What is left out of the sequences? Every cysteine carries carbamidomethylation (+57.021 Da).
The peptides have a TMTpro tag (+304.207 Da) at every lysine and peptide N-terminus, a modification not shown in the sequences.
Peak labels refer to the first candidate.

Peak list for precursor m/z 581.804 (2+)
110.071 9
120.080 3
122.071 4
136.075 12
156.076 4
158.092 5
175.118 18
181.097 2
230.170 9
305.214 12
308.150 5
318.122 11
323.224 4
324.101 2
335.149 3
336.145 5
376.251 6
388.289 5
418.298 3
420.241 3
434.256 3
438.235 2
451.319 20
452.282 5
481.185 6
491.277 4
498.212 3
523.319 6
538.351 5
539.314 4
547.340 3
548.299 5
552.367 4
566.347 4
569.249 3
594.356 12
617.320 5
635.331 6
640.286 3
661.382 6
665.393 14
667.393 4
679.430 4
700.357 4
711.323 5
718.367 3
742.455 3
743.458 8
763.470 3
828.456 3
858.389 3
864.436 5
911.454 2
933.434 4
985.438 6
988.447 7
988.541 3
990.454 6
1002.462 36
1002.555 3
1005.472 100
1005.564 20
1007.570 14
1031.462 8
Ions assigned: 120.080 (imm(F)), 136.075 (imm(Y)), 158.092 (y1-NH3), 175.118 (y1), 305.214 (whole tag), 318.122 (y2-NH3), 335.149 (y2), 452.282 (b1), 481.185 (y3-NH3), 498.212 (y3), 523.319 (b2), 569.249 (y4), 594.356 (b3), 640.286 (y5), 665.393 (b4), 711.323 (y6), 828.456 (b5)
Best match: FAAAYCR
Certainty: very high
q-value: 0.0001; Protein: Pyruvate dehydrogenase E1 component subunit alpha, somatic form, mitochondrial (Pdha1, P35486); Species: Mus musculus; Observed mass: 1161.593 Da; Order taken from the database: none

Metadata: The sample derives from Mus musculus. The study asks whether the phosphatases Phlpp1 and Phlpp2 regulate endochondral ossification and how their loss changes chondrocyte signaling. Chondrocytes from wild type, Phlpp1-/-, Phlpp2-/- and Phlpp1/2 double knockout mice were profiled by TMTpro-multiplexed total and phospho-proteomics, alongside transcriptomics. Conditions of this sample: material: chondrocytes; extract: total protein (unenriched); fraction: 11. Peptides were produced with trypsin as the protease. Data were collected on Orbitrap Fusion Lumos.